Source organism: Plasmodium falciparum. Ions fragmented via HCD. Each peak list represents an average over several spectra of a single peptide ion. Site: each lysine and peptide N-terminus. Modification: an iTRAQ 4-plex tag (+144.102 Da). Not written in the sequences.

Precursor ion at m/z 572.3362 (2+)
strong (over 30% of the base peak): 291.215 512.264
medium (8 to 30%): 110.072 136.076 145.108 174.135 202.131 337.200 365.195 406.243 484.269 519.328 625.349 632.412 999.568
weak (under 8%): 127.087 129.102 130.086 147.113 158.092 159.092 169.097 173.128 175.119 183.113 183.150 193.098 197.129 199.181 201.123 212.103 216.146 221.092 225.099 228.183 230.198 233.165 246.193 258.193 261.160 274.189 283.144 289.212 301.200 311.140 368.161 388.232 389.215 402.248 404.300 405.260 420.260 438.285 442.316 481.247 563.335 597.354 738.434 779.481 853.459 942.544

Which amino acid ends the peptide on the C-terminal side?
Lysine (K).

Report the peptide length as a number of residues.
Length: 7 residues.

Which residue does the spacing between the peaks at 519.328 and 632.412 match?
Between the peaks lies a gap of 113.084, matching leucine or isoleucine (L/I), for which the residue mass is 113.084.

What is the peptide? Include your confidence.
1) GYFILDK (99%)

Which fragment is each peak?
136.076 → immonium Y
145.108 → cleaved tag
174.135 → a1
202.131 → b1
233.165 → FI-CO internal
261.160 → FI internal
274.189 → y1-NH3
283.144 → YF-CO internal
291.215 → y1
311.140 → YF internal
337.200 → a2
365.195 → b2
388.232 → y2-H2O
389.215 → y2-NH3
406.243 → y2
484.269 → a3
512.264 → b3
519.328 → y3
563.335 → p-H2O++
597.354 → a4
625.349 → b4
632.412 → y4
738.434 → b5
779.481 → y5
853.459 → b6
942.544 → y6

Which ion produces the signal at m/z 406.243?
Ion y2 is the peak at m/z 406.243: the last 2 residues (DK), charge 1+.

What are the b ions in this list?
b1, b2, b3, b4, b5 and b6.